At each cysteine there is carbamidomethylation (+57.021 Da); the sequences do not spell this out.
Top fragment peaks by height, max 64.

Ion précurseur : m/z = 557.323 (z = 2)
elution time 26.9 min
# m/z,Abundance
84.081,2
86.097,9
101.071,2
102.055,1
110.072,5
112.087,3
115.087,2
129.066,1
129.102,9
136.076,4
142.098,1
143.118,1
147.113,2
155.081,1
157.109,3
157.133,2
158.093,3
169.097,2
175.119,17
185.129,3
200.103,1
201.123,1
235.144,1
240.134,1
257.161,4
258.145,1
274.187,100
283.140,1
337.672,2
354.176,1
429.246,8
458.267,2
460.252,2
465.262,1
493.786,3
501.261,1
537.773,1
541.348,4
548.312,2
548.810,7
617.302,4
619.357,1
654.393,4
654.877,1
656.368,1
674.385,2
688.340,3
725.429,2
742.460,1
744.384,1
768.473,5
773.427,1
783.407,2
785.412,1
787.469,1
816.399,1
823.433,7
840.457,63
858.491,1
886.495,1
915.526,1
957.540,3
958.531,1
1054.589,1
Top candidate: RALAIEADVR
Est. probability: 99%
PTMs: none; Chemical formula: C47H84N16O15; Calculated mass: 1112.6302 Da; Backbone bonds with an ion: 6 of 9; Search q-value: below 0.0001; Residues whose order the peaks leave open: L3-E6
Annotated peaks: 86.097 is imm(L/I) | 102.055 is imm(E) | 112.087 is imm(R-NH3) | 157.109 is y(1)-H2O | 157.133 is int(AL-CO) | 158.093 is y(1)-NH3 | 175.119 is y(1) | 185.129 is int(AL) | 257.161 is y(2)-NH3 | 274.187 is y(2) | 460.252 is y(4) | 548.312 is p-H2O++ | 548.810 is p-NH3++ | 654.393 is b(6) | 725.429 is b(7) | 823.433 is b(8)-NH3 | 840.457 is b(8) | 886.495 is y(8) | 957.540 is y(9)

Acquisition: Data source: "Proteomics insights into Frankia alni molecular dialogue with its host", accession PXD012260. Taxonomy: Frankia alni ACN14a. Conditions of this sample: strain: ACN14a. Digestion of the proteins employed trypsin. For these measurements the instrument was Q Exactive.